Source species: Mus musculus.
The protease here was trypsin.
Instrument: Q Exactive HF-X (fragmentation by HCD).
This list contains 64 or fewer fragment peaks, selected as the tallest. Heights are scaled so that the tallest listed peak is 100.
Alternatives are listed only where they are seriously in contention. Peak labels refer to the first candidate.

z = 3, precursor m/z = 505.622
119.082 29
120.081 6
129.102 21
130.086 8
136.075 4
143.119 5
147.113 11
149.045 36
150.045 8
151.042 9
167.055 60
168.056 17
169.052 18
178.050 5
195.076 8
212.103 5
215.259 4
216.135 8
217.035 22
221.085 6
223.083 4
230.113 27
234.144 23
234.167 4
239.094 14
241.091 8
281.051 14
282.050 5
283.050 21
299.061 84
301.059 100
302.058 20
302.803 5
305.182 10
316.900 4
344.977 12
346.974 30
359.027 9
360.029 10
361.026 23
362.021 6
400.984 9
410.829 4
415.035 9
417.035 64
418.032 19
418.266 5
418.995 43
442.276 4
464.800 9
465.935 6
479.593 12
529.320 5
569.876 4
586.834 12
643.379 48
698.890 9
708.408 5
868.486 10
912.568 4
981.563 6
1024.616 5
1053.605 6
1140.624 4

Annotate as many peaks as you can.
129.10 = y1-H2O, 130.09 = y1-NH3, 147.11 = y1, 212.10 = b2-H2O, 216.14 = y2-H2O, 230.11 = b2, 234.14 = y2, 305.18 = y3, 418.27 = y4, 464.80 = y9²⁺, 529.32 = y10²⁺, 586.83 = y11²⁺, 643.38 = y12²⁺, 698.89 = y13-NH3²⁺

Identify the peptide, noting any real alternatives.
TQLDEARGLLLASK - 99%